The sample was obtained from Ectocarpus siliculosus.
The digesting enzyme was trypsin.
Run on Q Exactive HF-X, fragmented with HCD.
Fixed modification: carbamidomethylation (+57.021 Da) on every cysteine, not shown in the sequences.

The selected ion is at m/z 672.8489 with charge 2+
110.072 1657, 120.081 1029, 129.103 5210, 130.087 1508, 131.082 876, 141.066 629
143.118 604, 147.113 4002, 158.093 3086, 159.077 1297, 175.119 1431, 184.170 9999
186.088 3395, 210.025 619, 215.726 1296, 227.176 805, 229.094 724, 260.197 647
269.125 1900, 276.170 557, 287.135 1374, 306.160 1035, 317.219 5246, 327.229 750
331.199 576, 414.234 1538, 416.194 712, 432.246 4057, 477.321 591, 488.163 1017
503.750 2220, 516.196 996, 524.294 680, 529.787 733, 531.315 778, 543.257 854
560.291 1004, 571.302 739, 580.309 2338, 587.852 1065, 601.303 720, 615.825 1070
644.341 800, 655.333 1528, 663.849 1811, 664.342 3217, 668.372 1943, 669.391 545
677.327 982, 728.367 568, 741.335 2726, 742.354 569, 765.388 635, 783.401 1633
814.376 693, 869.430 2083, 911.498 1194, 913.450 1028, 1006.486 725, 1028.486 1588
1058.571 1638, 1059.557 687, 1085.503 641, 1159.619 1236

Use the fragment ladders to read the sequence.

Taking the precursor at m/z 672.8489 with its charge of 2+, we get a neutral mass of 1343.683 Da.

y series, C-terminal end first, starting from the mass of water plus a proton (19.018):
y1 147.113: +128.095 = K
y2 260.197: +113.084 = L/I
y3 317.219: +57.022 = G
y4 432.246: +115.027 = tentatively D
y5 531.315: +99.069 = V
y6 668.372: +137.057 = H
y7 783.401: +115.029 = D
y8 911.498: +128.097 = K
y9 1058.571: +147.073 = F
y10 1159.619: +101.048 = T
Subtract the last y ion from the whole peptide (MH+): 185.07 = maybe A + N, or G + Q; order not shown

b series, read from the N-terminus, starting from a proton (1.007):
b2 186.088: +185.081 = maybe A + N, or G + Q; order not shown
b3 287.135: +101.047 = T
b(n) 677.327: +390.192 = a gap that this step does not resolve
b(n) 814.376: +137.049 = H
b(n) 913.450: +99.074 = V
b(n) 1028.486: +115.036 = tentatively D
b(n) 1085.503: +57.017 = G
What is left from the last b ion to MH+ less water: 241.18 = maybe K + L/I; order not shown

Partial sequence: [gap 185.081]TFKDHV[gap 115.036]GLK. Each L may be isoleucine.

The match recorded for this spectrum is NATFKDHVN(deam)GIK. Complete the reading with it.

The gap of 185.081 is NA, calculated 185.080.
The gap of 115.036 is N(deam), calculated 115.027.
Its calculated mass is 1343.683 Da, and the precursor gives 1343.683.

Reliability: high
Fragment assignments: {"110.072": "imm. H", "120.081": "imm. F", "129.103": "y1-H2O+", "130.087": "y1-NH3+", "147.113": "y1+", "158.093": "a2+", "186.088": "b2+", "260.197": "y2+", "269.125": "b3-H2O+", "276.170": "int FK", "287.135": "b3+", "317.219": "y3+", "414.234": "y4-H2O+", "416.194": "b4-H2O+", "432.246": "y4+", "529.787": "y9++", "531.315": "y5+", "543.257": "b10++", "571.302": "y10-H2O++", "580.309": "y10++", "615.825": "y11++", "663.849": "precursor-H2O++", "664.342": "precursor-NH3++", "668.372": "y6+", "677.327": "b6+", "765.388": "y7-H2O+", "783.401": "y7+", "814.376": "b7+", "911.498": "y8+", "913.450": "b8+", "1028.486": "b9+", "1058.571": "y9+", "1085.503": "b10+", "1159.619": "y10+"}